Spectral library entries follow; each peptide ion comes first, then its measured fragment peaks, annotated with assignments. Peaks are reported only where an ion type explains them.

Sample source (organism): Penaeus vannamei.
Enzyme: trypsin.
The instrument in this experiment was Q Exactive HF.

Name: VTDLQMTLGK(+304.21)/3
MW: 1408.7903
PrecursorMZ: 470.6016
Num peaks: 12
101.071 90 imm Q
104.053 196 imm M
173.128 159 a2
201.123 211 b2
298.138 310 b3-H2O
305.209 255 cleaved tag
316.148 162 b3
451.315 580 y1
508.337 999 y2
539.309 90 y7-NH3++
557.291 111 b5
621.423 182 y3
Estimated probability: 0.99

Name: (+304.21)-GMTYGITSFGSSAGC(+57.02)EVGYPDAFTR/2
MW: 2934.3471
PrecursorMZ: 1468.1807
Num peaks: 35
175.119 214 y1
213.086 44 internal PD
259.140 66 y2-NH3
276.165 59 y2
284.124 66 internal PDA
305.208 123 cleaved tag
362.228 531 b1
423.232 64 y3
465.275 224 a2
493.269 391 b2
494.271 999 y4
566.324 82 a3
576.309 191 b3-H2O
594.316 272 b3
689.325 54 y6-NH3
706.351 340 y6
729.383 135 a4
739.369 65 b4-H2O
757.379 173 b4
814.400 414 b5
869.412 50 y7
899.493 130 a6
926.436 217 y8
927.476 293 b6
1010.519 44 b7-H2O
1025.501 146 y9
1028.523 74 b7
1097.545 46 b8-H2O
1115.562 46 b8
1154.549 64 y10
1371.592 56 y12
1673.702 83 y16
1820.784 46 y17
1907.802 44 y18
2008.868 73 y19
Estimated probability: 0.99

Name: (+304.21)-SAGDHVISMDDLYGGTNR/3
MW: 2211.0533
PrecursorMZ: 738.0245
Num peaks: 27
110.071 583 imm H
136.076 76 imm Y
175.119 141 y1
300.190 32 internal VIS
377.689 39 b5-H2O++
386.694 999 b5++
392.239 38 b1
436.229 301 b6++
447.231 32 y4
492.770 61 b7++
504.251 99 y5
527.283 97 b8-H2O++
536.289 57 b8++
635.324 539 b4
667.315 121 y6
716.836 80 b11++
744.391 31 a5
754.372 29 b5-H2O
772.382 208 b5
780.398 151 y7
871.450 28 b6
895.426 126 y8
1010.454 115 y9
1141.491 77 y10
1228.524 247 y11
1341.609 194 y12
1440.683 27 y13
Estimated probability: 0.99

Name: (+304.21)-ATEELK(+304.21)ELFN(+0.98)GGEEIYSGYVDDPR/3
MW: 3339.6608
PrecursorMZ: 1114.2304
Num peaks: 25
136.076 39 imm Y
175.119 104 y1
254.161 23 y2-H2O
255.145 36 y2-NH3
263.138 27 internal YV
272.171 999 y2
376.246 69 b1
387.200 14 y3
606.338 16 b3
640.886 18 b6++
705.409 45 b7++
735.381 36 b4
761.949 40 b8++
835.486 38 b9++
848.470 30 b5
892.996 93 b10++
908.415 13 y8
1014.528 12 b13++
1071.479 17 y9
1079.068 22 b14++
1135.611 16 b15++
1409.784 12 b7
1535.258 25 b22++
1556.683 27 y14
1785.000 11 b10
Estimated probability: 0.99